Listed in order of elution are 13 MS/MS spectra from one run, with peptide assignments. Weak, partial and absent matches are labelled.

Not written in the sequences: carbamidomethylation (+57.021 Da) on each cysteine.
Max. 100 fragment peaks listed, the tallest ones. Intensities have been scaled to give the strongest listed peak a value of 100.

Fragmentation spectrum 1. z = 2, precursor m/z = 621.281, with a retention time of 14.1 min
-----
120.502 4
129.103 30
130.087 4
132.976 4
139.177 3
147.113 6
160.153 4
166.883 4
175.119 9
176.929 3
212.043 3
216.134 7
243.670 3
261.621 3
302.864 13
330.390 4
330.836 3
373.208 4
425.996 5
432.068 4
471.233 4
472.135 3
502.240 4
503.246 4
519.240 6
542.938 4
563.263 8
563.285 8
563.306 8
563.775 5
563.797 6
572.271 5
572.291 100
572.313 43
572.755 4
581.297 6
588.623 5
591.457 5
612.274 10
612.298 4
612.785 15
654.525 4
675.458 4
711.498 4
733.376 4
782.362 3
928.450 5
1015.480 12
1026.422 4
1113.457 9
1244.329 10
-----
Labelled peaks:
y1 +R	175.119
y5	572.313
y9	1026.422
y10 +S	1113.457
b2 +KS	216.134
b5 +SEA	503.246
y9-H3PO4	928.450
y10-H3PO4	1015.480
b6-H3PO4	572.271
precursor-H3PO4^2	572.291
precursor-H2O^2	612.274
Call: KSSEAS(+79.97)PTAQR - secure, 99%
Chemical formula: C46H81N16O22P
Calculated mass: 1240.5449 Da
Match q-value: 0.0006
Measured neutral mass: 1240.547 Da

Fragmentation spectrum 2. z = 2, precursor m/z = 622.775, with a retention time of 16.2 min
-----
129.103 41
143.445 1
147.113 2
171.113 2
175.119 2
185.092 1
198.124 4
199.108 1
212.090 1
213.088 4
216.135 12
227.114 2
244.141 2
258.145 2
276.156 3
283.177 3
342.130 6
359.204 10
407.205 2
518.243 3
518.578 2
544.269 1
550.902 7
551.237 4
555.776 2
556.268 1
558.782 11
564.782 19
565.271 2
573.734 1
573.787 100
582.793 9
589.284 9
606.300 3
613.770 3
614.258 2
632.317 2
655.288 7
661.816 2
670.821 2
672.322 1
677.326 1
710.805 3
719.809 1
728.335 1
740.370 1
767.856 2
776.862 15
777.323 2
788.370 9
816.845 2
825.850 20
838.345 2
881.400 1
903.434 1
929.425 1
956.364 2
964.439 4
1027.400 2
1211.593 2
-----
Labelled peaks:
y1 +R	175.119
y3 +PS	359.204
y7	838.345
b2 +SR	244.141
b3 +Y	407.205
b5 +PQ	632.317
y7-H3PO4	740.370
y8-H3PO4	903.434
b2-NH3	227.114
b7-H3PO4	788.370
precursor-H3PO4^2	573.787
precursor-H2O^2	613.770
precursor-NH3^2	614.258
Call: SRYPQSS(+79.97)PSR - favoured, 75%; or SRYPQS(+79.97)SPSR - outside chance, 20%
Too few site-determining ions to place the modification firmly.
Measured neutral mass: 1243.535 Da

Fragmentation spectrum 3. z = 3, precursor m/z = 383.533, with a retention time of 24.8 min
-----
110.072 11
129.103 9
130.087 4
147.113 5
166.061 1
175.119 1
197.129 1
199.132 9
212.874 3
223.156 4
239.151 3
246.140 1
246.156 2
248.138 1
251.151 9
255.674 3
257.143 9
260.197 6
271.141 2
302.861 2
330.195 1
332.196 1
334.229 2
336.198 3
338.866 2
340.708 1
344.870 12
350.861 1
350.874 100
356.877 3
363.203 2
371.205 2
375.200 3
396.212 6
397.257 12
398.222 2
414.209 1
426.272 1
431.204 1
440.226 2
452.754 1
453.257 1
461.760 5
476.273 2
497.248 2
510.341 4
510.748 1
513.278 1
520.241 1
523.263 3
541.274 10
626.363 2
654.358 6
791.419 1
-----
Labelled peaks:
y1 +K	147.113
y2 +L	260.197
y3 +H	397.257
y3^2	199.132
y4 +L	510.341
y4^2	255.674
b3 +VRD	371.205
y1-H2O	129.103
y1-NH3	130.087
y6-H3PO4^2	340.708
y7-H3PO4^2	398.222
y8-H3PO4^2	476.273
b2-NH3	239.151
b4-H3PO4	440.226
b5-H3PO4	541.274
b5-H3PO4^2	271.141
b6-H3PO4	654.358
b7-H3PO4	791.419
b7-H3PO4^2	396.212
b8-H3PO4^2	452.754
precursor-H3PO4^3	350.874
LH-CO internal	223.156
LH internal	251.151
immonium H	110.072
b8-H3PO4^2 M+1	453.257
Call: VRDS(+79.97)TLHLK - probable, 85%; or VRDST(+79.97)LHLK - outside chance, 15%
Too few site-determining ions to place the modification firmly.
Chemical formula: C46H82N15O17P
Calculated mass: 1147.5751 Da
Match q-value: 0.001
Measured neutral mass: 1147.577 Da

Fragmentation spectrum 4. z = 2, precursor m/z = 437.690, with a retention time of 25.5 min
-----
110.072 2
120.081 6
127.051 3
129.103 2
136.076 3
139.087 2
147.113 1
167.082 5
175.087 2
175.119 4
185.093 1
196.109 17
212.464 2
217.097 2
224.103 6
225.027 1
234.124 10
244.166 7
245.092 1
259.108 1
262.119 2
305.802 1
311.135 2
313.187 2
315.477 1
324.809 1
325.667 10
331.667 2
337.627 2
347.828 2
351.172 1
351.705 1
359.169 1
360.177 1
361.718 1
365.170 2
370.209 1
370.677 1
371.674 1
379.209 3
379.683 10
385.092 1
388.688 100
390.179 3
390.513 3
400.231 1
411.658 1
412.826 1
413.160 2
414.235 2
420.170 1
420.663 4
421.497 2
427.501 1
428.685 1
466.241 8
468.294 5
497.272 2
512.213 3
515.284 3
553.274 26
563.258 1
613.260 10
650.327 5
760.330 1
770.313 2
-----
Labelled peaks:
y1 +K	147.113
y2 +P	244.166
y4 +TS(+79.97)	512.213
y5 +T	613.260
y6 +F	760.330
b2 +NF	262.119
y1-H2O	129.103
y3-H3PO4	313.187
y4-H3PO4	414.235
y5-H3PO4	515.284
b2-NH3	245.092
a2	234.124
precursor-H2O^2	428.685
immonium F	120.081
Call: NFTTS(+79.97)PK - probable, 90%; or NFTT(+79.97)SPK - outside chance, 10%
Too few site-determining ions to place the modification firmly.
Chemical formula: C35H56N9O15P
Calculated mass: 873.3633 Da
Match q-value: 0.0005
Measured neutral mass: 873.365 Da

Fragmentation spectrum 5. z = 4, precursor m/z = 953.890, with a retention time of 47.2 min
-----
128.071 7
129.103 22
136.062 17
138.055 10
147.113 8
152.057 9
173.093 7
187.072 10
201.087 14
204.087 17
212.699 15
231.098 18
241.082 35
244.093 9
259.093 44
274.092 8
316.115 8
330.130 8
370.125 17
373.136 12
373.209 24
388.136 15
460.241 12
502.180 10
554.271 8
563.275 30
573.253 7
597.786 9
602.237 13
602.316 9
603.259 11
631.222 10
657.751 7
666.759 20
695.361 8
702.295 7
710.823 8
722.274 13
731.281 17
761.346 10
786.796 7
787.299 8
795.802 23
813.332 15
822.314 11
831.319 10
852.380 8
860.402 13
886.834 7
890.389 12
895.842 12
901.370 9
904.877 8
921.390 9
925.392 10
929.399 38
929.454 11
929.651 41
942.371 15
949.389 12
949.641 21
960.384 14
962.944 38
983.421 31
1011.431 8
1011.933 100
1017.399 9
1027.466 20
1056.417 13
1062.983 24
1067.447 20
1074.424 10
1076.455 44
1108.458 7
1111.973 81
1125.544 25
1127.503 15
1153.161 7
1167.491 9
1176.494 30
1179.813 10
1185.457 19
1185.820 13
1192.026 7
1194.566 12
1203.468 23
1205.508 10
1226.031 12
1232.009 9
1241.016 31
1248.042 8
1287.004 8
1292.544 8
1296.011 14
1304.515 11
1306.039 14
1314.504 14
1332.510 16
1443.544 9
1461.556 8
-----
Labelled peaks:
y1 +K	147.113
y3 +PE	373.209
y4 +S	460.241
y6 +AA	602.316
y8 +EE	860.402
y11 +PPA	1125.544
y11^2	563.275
y12 +S(+79.97)	1292.544
y13^2 +K	710.823
y14^2 +T	761.346
y16^2 +EE	890.389
y18^2 +GE	983.421
y19^2 +G	1011.933
y20^2 +E	1076.455
y21^2 +A	1111.973
y22^2 +E	1176.494
y23^2 +E	1241.016
b2 +EE	259.093
b3 +E	388.136
b5 +GK	573.253
b6 +E	702.295
b8 +EE	960.384
b9 +G	1017.399
b10 +G	1074.424
b11 +E	1203.468
b11^2	602.237
b12 +E	1332.510
b12^2	666.759
b13 +E	1461.556
b13^2	731.281
b14^2 +E	795.802
b15^2 +A	831.319
b16^2 +E	895.842
y1-H2O	129.103
y11-H2O^2	554.271
y12-H3PO4	1194.566
y12-H3PO4^2	597.786
y19-H3PO4^2	962.944
y20-H3PO4^2	1027.466
y20-H2O^2	1067.447
y21-H3PO4^2	1062.983
y22-H3PO4^2	1127.503
y22-H2O^2	1167.491
y23-H3PO4^2	1192.026
y23-H2O^2	1232.009
b2-H2O	241.082
b3-H2O	370.125
b7-H2O	813.332
b8-H2O	942.371
b10-H2O	1056.417
b11-H2O	1185.457
b12-H2O	1314.504
b12-H2O^2	657.751
b13-H2O	1443.544
b13-H2O^2	722.274
b14-H2O^2	786.796
b15-H2O^2	822.314
b16-H2O^2	886.834
a2	231.098
a12	1304.515
precursor-H3PO4^4	929.399
precursor-H2O^4	949.389
EA-CO internal	173.093
EG internal	187.072
EA internal	201.087
EGG internal	244.093
EEG internal	316.115
EEA internal	330.130
EEGG internal	373.136
b14-H2O^2 M+1	787.299
precursor-H3PO4^4 M+1	929.651
precursor-H2O^4 M+1	949.641
Call: EEEGKEEEGGEEEEAEGGEEETKS(+79.97)PPAEEAASPEK - secure, 98%
Chemical formula: C150H231N38O76P
Calculated mass: 3811.5117 Da
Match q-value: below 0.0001
Measured neutral mass: 3811.531 Da

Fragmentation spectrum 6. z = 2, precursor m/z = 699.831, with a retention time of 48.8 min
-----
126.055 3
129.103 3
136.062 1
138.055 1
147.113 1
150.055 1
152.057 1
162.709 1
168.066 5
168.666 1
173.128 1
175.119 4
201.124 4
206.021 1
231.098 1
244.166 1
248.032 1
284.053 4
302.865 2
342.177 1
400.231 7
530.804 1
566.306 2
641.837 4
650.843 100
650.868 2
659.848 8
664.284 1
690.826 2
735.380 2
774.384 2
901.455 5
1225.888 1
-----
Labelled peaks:
y1 +R	175.119
y3 +PQ	400.231
y5 +PS(+79.97)	664.284
b6	735.380
y5-H3PO4	566.306
y9-H3PO4^2	530.804
b8-H3PO4	901.455
precursor-H3PO4^2	650.843
precursor-H2O^2	690.826
Call: (-17.03)-QEPLRQPS(+79.97)PQR - probable, 90%
Chemical formula: C56H92N19O21P
Calculated mass: 1397.6453 Da
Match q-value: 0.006
Measured neutral mass: 1397.647 Da

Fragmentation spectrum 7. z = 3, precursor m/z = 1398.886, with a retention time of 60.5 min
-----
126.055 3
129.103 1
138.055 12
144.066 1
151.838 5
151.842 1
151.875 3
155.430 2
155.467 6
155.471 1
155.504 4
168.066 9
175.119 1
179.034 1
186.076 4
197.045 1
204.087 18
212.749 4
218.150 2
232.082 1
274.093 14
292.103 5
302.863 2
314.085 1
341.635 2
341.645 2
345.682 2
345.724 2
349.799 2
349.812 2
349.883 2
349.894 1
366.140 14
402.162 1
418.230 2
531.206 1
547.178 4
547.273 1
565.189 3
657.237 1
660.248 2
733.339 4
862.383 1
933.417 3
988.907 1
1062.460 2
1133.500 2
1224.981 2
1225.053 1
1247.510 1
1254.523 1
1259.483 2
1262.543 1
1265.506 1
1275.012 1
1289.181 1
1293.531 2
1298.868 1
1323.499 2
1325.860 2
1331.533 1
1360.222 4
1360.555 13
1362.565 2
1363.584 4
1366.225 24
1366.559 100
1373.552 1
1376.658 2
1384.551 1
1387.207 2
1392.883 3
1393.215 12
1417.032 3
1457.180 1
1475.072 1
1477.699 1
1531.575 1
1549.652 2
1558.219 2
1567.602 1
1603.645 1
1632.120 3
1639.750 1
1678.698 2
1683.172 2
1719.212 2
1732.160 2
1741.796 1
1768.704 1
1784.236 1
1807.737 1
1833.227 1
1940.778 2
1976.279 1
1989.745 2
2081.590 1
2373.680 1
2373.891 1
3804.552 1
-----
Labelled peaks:
y2 +AK	218.150
y4 +AE	418.230
y5 +E	547.273
y7 +GE	733.339
y8 +E	862.383
y9 +A	933.417
y10 +E	1062.460
y11 +A	1133.500
y12 +E	1262.543
y13 +T	1363.584
y15 +GE	1549.652
y16 +E	1678.698
y17 +E	1807.737
y23^2	1254.523
y25^2 +SE	1362.565
y37^3	1331.533
b4	402.162
b5 +E	531.206
b6 +E	660.248
b12	1247.510
b24^2	1323.499
b28^2	1531.575
y1-H2O	129.103
y33-H3PO4^2	1719.212
b14-H3PO4	1373.552
precursor-H3PO4^3	1366.225
precursor-H2O^3	1392.883
precursor-NH3^3	1393.215
precursor-H3PO4^3 M+1	1366.559
Call: SDQAEEGGSEKEGS(+79.97)SEKEEGEQEEGETEAEAEGEEAEAK - favoured, 80%; or SDQAEEGGS(+79.97)EKEGSSEKEEGEQEEGETEAEAEGEEAEAK - outside chance, 10%; or SDQAEEGGSEKEGSS(+79.97)EKEEGEQEEGETEAEAEGEEAEAK - outside chance, 5%
Too few site-determining ions to place the modification firmly.
Measured neutral mass: 4193.636 Da

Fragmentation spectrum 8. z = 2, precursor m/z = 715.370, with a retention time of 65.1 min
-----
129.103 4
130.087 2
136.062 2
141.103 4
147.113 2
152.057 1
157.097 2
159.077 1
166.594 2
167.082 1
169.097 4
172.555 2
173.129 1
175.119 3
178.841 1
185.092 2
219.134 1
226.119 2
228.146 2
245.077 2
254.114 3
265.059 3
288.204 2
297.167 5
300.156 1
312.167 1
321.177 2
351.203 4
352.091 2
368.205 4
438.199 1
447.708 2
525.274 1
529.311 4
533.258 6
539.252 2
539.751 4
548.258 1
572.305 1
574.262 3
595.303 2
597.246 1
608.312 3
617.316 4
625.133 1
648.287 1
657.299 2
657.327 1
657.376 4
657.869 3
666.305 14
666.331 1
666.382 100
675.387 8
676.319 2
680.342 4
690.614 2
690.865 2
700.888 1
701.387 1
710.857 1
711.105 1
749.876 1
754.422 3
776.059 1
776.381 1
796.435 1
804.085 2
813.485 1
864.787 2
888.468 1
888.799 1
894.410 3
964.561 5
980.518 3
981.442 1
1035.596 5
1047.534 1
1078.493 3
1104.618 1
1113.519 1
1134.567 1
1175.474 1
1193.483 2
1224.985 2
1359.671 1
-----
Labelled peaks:
y1 +R	175.119
y8	754.422
y10 +PL	964.561
y11 +A	1035.596
b2 +RA	228.146
b6	676.319
y3-NH3	312.167
y12-H3PO4	1104.618
b3-H3PO4	297.167
b4-H3PO4	368.205
precursor-H3PO4^2	666.382
AP-CO internal	141.103
SA internal	159.077
AP internal	169.097
APG internal	226.119
Call: RAS(+79.97)APLPGLSAPGR - probable, 90%
Chemical formula: C58H101N20O20P
Calculated mass: 1428.7239 Da
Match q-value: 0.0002
Measured neutral mass: 1428.725 Da

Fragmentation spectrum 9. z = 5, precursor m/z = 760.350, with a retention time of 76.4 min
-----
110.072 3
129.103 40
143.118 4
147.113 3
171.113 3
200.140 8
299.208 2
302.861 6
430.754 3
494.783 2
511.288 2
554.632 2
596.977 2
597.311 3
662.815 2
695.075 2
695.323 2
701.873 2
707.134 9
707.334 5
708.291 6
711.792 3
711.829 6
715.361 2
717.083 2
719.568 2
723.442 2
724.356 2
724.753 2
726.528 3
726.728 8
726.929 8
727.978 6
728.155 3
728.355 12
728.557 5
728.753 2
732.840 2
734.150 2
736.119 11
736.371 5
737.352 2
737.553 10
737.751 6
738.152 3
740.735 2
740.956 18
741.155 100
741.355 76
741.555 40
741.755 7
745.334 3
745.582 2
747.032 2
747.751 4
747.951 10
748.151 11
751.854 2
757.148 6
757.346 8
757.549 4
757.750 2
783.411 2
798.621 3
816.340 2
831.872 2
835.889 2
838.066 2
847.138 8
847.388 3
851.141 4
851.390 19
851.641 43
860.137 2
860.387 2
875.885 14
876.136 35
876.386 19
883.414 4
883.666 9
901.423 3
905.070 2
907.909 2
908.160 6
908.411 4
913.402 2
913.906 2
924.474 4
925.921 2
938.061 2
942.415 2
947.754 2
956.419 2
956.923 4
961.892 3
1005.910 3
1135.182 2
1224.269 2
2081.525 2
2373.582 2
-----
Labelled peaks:
y1 +K	147.113
y6	724.356
y8 +SL	924.474
y16^2	961.892
b2 +VA	171.113
b3 +K	299.208
b5 +PD	511.288
b7 +LV	723.442
b8^2 +H	430.754
b9^2 +Q	494.783
b13^2	701.873
b16^3 +KEE	596.977
y1-H2O	129.103
y6-NH3	707.334
y17-H3PO4^2	956.419
a2	143.118
immonium H	110.072
b16^3 M+1	597.311
y17-H3PO4^2 M+1	956.923
Call: VAKPDLVHQEAVDKEESYES(+79.97)SGEHESLTM(+15.99)ESLK - uncertain, 40%; or VAKPDLVHQEAVDKEESYESS(+79.97)GEHESLTM(+15.99)ESLK - outside chance, 30%; or VAKPDLVHQEAVDKEESY(+79.97)ESSGEHESLTM(+15.99)ESLK - outside chance, 5%; or VAKPDLVHQEAVDKEES(+79.97)YESSGEHESLTM(+15.99)ESLK - outside chance, 5%
Too few site-determining ions to place the modification firmly.
Measured neutral mass: 3796.714 Da

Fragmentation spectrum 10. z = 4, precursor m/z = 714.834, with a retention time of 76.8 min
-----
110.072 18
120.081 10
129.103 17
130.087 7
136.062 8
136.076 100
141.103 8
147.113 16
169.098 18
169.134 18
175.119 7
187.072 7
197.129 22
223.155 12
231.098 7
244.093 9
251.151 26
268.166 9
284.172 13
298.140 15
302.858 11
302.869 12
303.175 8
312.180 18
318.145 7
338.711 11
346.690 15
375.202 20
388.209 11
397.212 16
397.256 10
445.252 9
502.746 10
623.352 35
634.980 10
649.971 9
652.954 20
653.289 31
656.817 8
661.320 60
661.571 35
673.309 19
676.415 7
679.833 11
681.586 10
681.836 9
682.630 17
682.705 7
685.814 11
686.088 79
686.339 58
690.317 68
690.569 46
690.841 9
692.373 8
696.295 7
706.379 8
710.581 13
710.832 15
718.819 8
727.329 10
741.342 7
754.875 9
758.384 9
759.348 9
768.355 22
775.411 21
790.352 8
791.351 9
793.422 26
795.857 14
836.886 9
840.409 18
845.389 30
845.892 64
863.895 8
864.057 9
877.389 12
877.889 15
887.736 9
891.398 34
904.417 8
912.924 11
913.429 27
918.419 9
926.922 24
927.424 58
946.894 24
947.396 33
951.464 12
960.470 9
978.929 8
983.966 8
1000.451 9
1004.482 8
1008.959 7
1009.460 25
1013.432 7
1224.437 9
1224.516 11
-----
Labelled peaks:
y1 +K	147.113
y2 +H	284.172
y3 +L	397.256
y5 +PE	623.352
y5^2	312.180
y6 +S(+79.97)	790.352
y7 +T	891.398
y8 +L	1004.482
y8^2	502.746
y11^2 +PGY	661.320
y18^2	1008.959
b2 +VP	197.129
b3 +A	268.166
b4 +E	397.212
b8	727.329
b9 +L	840.409
b16^2	768.355
b18^2 +PG	845.389
b19^2 +Y	926.922
y1-H2O	129.103
y1-NH3	130.087
y5-H2O^2	303.175
y6-H3PO4	692.373
y6-H3PO4^2	346.690
y7-H3PO4	793.422
y18-NH3^2	1000.451
b16-H2O^2	759.348
a2	169.134
precursor-NH3^4	710.581
PAE internal	298.140
PGY internal	318.145
immonium H	110.072
immonium Y	136.076
precursor-NH3^4 M+1	710.832
Call: VPAEGSEGLPESHSGTPGYLTS(+79.97)PELHK - secure, 99%
Chemical formula: C121H187N32O46P
Calculated mass: 2855.3015 Da
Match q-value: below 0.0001
Measured neutral mass: 2855.307 Da

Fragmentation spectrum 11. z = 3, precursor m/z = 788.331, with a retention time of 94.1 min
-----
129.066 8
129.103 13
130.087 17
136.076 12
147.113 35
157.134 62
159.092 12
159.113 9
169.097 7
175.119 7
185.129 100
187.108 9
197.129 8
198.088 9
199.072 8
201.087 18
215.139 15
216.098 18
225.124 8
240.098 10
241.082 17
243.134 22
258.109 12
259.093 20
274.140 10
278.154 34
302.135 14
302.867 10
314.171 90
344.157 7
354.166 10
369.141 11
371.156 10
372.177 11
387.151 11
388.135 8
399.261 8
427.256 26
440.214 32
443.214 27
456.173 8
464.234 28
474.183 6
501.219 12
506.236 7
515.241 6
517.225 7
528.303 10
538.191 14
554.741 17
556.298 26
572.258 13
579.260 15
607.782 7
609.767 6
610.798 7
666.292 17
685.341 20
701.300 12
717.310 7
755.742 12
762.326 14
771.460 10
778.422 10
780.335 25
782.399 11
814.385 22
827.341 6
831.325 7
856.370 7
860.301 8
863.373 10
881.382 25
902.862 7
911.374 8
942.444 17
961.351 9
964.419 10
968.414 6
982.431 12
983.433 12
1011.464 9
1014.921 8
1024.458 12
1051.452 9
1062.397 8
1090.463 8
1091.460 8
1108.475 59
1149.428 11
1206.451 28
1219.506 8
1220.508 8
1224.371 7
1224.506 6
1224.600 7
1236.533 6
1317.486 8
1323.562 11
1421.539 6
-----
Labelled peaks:
y1 +K	147.113
y2 +M	278.154
y3 +W	464.234
y4 +D	579.260
y5 +S	666.292
y6 +N	780.335
y7 +T	881.382
y8 +T	982.431
y9 +S(+79.97)	1149.428
y10 +G	1206.451
y12 +SQ	1421.539
b2 +IA	185.129
b3 +E	314.171
b4 +L	427.256
b5 +E	556.298
b6 +E	685.341
b7 +E	814.385
b8 +Q	942.444
y1-H2O	129.103
y1-NH3	130.087
y6-H2O	762.326
y7-H2O	863.373
y8-H2O	964.419
y9-H3PO4	1051.452
y10-H3PO4	1108.475
y10-H3PO4^2	554.741
y11-H3PO4	1236.533
y11-NH3	1317.486
y12-H3PO4	1323.562
b9-H2O	1011.464
a2	157.134
a4	399.261
a5	528.303
QS-H2O internal	198.088
AE internal	201.087
EL-CO internal	215.139
QS internal	216.098
EL-H2O internal	225.124
EQ-H2O internal	240.098
EE-H2O internal	241.082
EL internal	243.134
EQ internal	258.109
EE internal	259.093
QSQ internal	344.157
ELE-H2O internal	354.166
EEQ-H2O internal	369.141
ELE internal	372.177
EEQ internal	387.151
EEE internal	388.135
AELE internal	443.214
EEQS internal	474.183
ELEE internal	501.219
immonium W	159.092
y8 M+1	983.433
Call: IAELEEEQSQGS(+79.97)TTNSDWMK - uncertain, 55%; or IAELEEEQSQGSTT(+79.97)NSDWMK - outside chance, 20%; or IAELEEEQSQGST(+79.97)TNSDWMK - outside chance, 20%
Too few site-determining ions to place the modification firmly.
Measured neutral mass: 2361.971 Da

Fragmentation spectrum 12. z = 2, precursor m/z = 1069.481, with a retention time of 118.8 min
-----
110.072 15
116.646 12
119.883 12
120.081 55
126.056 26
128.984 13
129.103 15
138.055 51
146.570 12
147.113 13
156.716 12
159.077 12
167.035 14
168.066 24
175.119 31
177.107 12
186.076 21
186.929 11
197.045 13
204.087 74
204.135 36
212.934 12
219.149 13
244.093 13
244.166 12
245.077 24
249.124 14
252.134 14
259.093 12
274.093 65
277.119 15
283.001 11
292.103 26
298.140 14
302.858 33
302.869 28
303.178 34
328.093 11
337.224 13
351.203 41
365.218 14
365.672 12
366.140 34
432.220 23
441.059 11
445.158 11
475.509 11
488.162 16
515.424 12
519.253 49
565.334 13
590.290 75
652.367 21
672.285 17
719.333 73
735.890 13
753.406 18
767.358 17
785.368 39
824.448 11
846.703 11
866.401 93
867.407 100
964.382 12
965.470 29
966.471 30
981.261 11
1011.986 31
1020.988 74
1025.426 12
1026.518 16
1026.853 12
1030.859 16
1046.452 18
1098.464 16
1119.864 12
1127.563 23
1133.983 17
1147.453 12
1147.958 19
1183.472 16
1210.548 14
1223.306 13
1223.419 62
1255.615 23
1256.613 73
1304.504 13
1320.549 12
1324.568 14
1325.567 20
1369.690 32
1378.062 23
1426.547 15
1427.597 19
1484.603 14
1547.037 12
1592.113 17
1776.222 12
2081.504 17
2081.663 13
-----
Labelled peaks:
y1 +K	147.113
y2 +G	204.135
y3 +F	351.203
y5 +TI	565.334
y6 +S	652.367
y8 +AT	824.448
y12	1255.615
b2 +GT	159.077
y1-H2O	129.103
b7-H3PO4	672.285
b8-H3PO4	785.368
a3	244.166
immonium F	120.081
Call: GTLS(+79.97)DSEIETNSATSTIFGK - uncertain, 60%; or GTLSDS(+79.97)EIETNSATSTIFGK - outside chance, 25%
Too few site-determining ions to place the modification firmly.
Measured neutral mass: 2136.947 Da

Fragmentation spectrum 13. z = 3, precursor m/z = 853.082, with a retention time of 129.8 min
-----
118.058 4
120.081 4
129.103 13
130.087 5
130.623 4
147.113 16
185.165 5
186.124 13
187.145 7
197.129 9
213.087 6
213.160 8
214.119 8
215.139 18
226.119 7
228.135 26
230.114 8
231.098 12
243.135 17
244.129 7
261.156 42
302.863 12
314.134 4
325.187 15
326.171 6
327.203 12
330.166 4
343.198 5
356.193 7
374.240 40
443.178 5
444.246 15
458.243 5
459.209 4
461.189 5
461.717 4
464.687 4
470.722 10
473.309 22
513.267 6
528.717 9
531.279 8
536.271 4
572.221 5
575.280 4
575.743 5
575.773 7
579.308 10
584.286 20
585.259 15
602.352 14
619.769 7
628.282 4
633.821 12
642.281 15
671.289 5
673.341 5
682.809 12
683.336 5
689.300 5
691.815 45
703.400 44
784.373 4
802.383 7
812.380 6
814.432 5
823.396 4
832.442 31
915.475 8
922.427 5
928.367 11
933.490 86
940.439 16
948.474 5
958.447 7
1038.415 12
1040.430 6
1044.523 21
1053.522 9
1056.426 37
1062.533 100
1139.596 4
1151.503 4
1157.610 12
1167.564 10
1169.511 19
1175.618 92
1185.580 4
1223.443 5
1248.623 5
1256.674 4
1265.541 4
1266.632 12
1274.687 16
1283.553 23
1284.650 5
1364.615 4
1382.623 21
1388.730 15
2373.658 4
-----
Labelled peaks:
y1 +K	147.113
y2 +N	261.156
y3 +L	374.240
y4 +V	473.309
y5 +E	602.352
y6 +T	703.400
y7 +E	832.442
y8 +T	933.490
y9 +E	1062.533
y10 +L	1175.618
y11 +V	1274.687
y12 +N	1388.730
b2 +LT	215.139
b3 +Q	343.198
b4 +T	444.246
b5 +S	531.279
b8 +S(+79.97)TE	928.367
b9 +Q	1056.426
b10 +L	1169.511
b11 +N	1283.553
b12 +V	1382.623
y1-H2O	129.103
y1-NH3	130.087
y2-NH3	244.129
y7-H2O	814.432
y8-H2O	915.475
y8-H2O^2	458.243
y9-H2O	1044.523
y10-H2O	1157.610
y10-H2O^2	579.308
y11-H2O	1256.674
b2-H2O	197.129
b3-H2O	325.187
b3-NH3	326.171
b5-H2O	513.267
b9-H3PO4	958.447
b9-H2O	1038.415
b10-H2O	1151.503
b11-H3PO4	1185.580
b11-H2O	1265.541
b12-H3PO4	1284.650
b12-H2O	1364.615
a2	187.145
VL-CO internal	185.165
NV-CO internal	186.124
TE-H2O internal	213.087
VL internal	213.160
NV internal	214.119
LN internal	228.135
TQ internal	230.114
TE internal	231.098
LE internal	243.135
LNV internal	327.203
TEV internal	330.166
QLN internal	356.193
ETEV internal	459.209
ETET internal	461.189
Call: LTQTSS(+79.97)TEQLNVLETETEVLNK - uncertain, 55%; or LTQTSST(+79.97)EQLNVLETETEVLNK - outside chance, 35%; or LTQTS(+79.97)STEQLNVLETETEVLNK - outside chance, 5%
Too few site-determining ions to place the modification firmly.
Measured neutral mass: 2556.224 Da

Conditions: Biological source: Homo sapiens. Postmortem brain regions affected in the limbic stage of Alzheimer's disease (Braak III-IV) were compared with control brains by global proteomics, acetylation stoichiometry and phosphoproteomics. The regions are total hippocampus, CA1, entorhinal cortex and perirhinal cortex. Only 7 runs are deposited here, all from Alzheimer's disease tissue, mostly phosphoproteome runs. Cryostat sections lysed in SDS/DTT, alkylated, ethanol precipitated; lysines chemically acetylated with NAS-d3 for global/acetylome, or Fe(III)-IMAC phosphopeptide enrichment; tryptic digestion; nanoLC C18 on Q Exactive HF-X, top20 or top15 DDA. Recorded for this sample: material: brain tissue, entorhinal cortex; clinical group: Alzheimer's disease (Braak stage III-IV); extract: Fe(III)-IMAC phosphopeptide enrichment. Cleaved with trypsin. The technique used to fragment the peptides was HCD.